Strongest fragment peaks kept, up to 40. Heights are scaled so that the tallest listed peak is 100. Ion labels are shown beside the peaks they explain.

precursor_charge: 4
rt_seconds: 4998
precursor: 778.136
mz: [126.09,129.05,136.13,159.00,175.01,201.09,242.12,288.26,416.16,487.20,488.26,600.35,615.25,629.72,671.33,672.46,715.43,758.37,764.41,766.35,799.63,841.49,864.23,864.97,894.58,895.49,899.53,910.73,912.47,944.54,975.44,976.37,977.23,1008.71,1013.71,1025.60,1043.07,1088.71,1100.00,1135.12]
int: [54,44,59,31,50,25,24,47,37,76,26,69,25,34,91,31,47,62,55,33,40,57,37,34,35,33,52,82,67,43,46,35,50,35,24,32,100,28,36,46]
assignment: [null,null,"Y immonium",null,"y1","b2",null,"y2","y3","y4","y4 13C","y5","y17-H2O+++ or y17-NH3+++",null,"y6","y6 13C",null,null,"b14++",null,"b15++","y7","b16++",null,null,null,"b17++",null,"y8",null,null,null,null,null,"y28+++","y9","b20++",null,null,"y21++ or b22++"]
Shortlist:
* AEEHISSSHGDVDYAQASAELAK(+42.01)AIAQLR | fairly high, 90%
Mods: acetylation on K23
Elemental formula: C132H209N39O48
Bond coverage: 15 of 28
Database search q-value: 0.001
Observed mass: 3108.515 Da

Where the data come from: Protein cleavage by trypsin. Mass spectrometer Orbitrap Fusion, fragmentation HCD. Expect fragment mass errors of up to 0.5 m/z.